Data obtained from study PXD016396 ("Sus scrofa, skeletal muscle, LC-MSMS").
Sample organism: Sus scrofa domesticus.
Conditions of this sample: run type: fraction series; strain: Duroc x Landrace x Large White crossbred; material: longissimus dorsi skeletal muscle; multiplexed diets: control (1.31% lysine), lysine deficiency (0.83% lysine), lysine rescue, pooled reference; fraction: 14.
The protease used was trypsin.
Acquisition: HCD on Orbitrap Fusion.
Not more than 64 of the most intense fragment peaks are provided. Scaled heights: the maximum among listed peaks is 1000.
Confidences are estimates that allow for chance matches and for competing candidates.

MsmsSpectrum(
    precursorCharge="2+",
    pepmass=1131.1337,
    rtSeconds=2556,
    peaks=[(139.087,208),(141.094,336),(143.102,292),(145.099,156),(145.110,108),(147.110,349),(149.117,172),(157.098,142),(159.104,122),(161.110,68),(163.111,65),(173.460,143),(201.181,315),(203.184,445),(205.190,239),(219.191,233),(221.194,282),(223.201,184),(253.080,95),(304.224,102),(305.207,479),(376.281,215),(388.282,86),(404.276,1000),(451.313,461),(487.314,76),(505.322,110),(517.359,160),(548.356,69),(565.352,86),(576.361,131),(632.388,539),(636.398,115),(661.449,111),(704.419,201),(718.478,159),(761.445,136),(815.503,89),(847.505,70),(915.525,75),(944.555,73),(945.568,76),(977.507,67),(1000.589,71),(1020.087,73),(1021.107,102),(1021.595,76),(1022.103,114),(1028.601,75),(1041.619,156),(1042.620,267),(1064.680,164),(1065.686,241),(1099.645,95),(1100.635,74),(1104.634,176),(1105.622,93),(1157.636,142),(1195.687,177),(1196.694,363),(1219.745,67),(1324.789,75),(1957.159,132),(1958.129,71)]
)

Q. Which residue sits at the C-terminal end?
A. Lysine (K)

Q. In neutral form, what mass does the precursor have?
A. The expression (m/z − 1.00728) × 2 evaluates to 2260.253 Da.

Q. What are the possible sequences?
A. (+304.21)-VTAQGPGLEPSGNIANK(+304.21)
Match confidence: almost certain
Competing matches: nothing close

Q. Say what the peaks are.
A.
mz,ion
404.276,b1
451.313,y1
376.281,a1
704.419,b4
1104.634,y8
1157.636,b9
761.445,b5
576.361,b3
636.398,y3
505.322,b2
565.352,y2
487.314,b2-H2O
1028.601,b8
915.525,b7
548.356,a3
Probable second peptide in the scan: (+304.21)-VLDK(+304.21)PGPPEGPLK(+304.21) (2+), giving b2 517.359, b3 632.388, y3 661.449, y7 1041.619, b4 1064.680, y9 1195.687